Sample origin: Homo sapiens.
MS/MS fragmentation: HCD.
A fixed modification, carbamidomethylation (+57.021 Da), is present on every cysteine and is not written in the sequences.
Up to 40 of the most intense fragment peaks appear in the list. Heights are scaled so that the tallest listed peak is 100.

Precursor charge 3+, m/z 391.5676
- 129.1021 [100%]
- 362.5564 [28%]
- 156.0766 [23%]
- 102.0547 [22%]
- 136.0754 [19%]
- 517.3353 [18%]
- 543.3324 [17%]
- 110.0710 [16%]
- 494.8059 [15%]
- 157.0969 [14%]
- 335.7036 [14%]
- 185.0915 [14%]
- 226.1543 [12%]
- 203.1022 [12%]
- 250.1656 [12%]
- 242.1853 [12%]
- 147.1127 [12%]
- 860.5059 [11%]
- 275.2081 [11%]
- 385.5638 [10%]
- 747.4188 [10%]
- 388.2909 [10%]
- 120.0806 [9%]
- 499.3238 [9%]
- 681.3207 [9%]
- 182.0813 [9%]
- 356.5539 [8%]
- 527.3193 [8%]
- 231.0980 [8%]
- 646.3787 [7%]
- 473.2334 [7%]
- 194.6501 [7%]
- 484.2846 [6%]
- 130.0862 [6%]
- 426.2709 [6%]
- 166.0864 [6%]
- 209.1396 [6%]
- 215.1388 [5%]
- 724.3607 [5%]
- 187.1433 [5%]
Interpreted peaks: 129.1021 is y1-H2O | 362.5564 is y9+++ | 102.0547 is imm(E) | 517.3353 is y4 | 543.3324 is y9++ | 494.8059 is y8++ | 157.0969 is b3++ | 185.0915 is b2 | 250.1656 is y4-H2O++ | 147.1127 is y1 | 860.5059 is y7 | 275.2081 is y2 | 385.5638 is parent-H2O+++ | 747.4188 is y6 | 388.2909 is y3 | 499.3238 is y4-H2O | 527.3193 is b5 | 646.3787 is y5 | 194.6501 is y3++ | 130.0862 is y1-NH3 | 426.2709 is b4
Peptide: SPKLTEELKK (confident)
Modifications: none; Elemental formula: C52H93N13O17; Share of listed intensity explained: 64%; Cleavages seen: 9 of 9; Protein's organism: Homo sapiens; Observed mass: 1171.681 Da; Residues the ladder does not order: none